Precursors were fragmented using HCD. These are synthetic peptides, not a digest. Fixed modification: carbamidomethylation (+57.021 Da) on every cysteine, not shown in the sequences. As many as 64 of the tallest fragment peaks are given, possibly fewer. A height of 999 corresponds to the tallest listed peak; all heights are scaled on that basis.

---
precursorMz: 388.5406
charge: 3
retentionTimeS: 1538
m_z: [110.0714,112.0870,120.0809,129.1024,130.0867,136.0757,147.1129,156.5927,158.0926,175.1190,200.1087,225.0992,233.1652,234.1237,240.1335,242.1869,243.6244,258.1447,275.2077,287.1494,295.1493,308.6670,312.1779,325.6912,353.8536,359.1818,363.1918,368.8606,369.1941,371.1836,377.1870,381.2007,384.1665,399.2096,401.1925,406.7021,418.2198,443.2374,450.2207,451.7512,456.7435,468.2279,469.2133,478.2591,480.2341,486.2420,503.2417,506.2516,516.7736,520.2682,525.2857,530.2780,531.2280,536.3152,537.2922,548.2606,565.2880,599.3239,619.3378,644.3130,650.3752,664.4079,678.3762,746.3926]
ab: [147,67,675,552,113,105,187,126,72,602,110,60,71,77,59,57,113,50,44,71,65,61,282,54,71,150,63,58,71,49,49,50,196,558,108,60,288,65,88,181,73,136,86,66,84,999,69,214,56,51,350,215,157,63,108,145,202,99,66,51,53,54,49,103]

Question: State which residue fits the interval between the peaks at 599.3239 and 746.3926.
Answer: The gap is 147.0687, which matches phenylalanine (F), residue mass 147.0684.

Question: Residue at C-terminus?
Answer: R (arginine).

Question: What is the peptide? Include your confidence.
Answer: NFRFLSSHR
Probability correct: 99%
Other contenders: n/a

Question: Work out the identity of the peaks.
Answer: {"110.0714": "H immonium", "112.0870": "R-NH3 immonium", "120.0809": "F immonium", "156.5927": "y2++", "158.0926": "y1-NH3", "175.1190": "y1", "200.1087": "y3++", "225.0992": "internal SH", "234.1237": "a2", "243.6244": "y4++", "295.1493": "y2-NH3", "312.1779": "y2", "381.2007": "y3-H2O", "399.2096": "y3", "401.1925": "b3-NH3", "418.2198": "b3", "443.2374": "y7-NH3++", "451.7512": "y7++", "468.2279": "y4-H2O", "469.2133": "y4-NH3", "486.2420": "y4", "516.7736": "y8-NH3++", "525.2857": "y8++", "537.2922": "a4", "548.2606": "b4-NH3", "565.2880": "b4", "599.3239": "y5", "650.3752": "a5", "678.3762": "b5", "746.3926": "y6"}

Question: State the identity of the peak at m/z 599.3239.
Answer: m/z 599.3239 is y5: the last 5 residues (LSSHR), charge 1+.

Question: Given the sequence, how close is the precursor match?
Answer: Calculated m/z: 388.5405; error: +0.3 ppm.

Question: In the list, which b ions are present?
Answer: b3, b4 and b5.

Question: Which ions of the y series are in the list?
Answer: y1, y2, y3, y4, y5, y6, y7 and y8.